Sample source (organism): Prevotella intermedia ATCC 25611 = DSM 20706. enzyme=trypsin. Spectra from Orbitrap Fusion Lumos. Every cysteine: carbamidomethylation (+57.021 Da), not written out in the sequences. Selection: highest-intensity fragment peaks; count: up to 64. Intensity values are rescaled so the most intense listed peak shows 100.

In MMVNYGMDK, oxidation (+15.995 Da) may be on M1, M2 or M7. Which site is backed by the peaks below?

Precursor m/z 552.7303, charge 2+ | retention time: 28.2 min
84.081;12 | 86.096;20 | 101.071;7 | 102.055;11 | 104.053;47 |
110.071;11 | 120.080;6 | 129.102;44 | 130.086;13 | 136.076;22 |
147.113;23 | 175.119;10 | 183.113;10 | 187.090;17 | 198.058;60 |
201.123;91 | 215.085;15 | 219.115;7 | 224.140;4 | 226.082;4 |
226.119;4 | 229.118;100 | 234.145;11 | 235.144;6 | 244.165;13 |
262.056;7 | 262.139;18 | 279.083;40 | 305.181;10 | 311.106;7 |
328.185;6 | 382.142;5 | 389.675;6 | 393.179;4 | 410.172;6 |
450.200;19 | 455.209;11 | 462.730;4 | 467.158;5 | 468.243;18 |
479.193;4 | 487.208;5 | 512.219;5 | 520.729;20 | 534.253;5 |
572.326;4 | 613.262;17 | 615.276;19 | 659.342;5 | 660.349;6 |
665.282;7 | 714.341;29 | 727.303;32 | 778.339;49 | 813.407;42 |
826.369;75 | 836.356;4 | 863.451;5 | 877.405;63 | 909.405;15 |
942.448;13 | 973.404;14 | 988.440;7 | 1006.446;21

Site: M2. Peptide: MM(+15.99)VNYGMDK. There is a fit between y(8)^2 at 487.208 and y(8) at 973.404 and M2, and none between y(8)^2 at 487.208 and y(8) at 973.404 and M1. The ion evidence from b(2) at 279.083, y(6) at 727.303 and y(7) at 826.369 matches a modified M2 and not a modification on M7.

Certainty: confident
Ion assignments:
84.081  K-NH3 immonium
104.053  M immonium
129.102  y(1)-H2O
130.086  y(1)-NH3
136.076  Y immonium
147.113  y(1)
215.085  b(2)-CH4SO
262.139  y(2)
279.083  b(2)
393.179  y(3)
450.200  y(4)
455.209  y(8)-CH4SO^2
467.158  internal-YGMD
487.208  y(8)^2
520.729  parent-CH4SO^2
613.262  y(5)
727.303  y(6)
826.369  y(7)
909.405  y(8)-CH4SO
973.404  y(8)
Probable co-eluting peptide: VEVYM(+15.99)YASK/2 at m/z 553.26, with b(2) 229.118, y(2) 234.145, y(3) 305.181, b(3) 328.185, y(4) 468.243, y(5) 615.276, y(6) 778.339, y(7) 877.405, y(8) 1006.446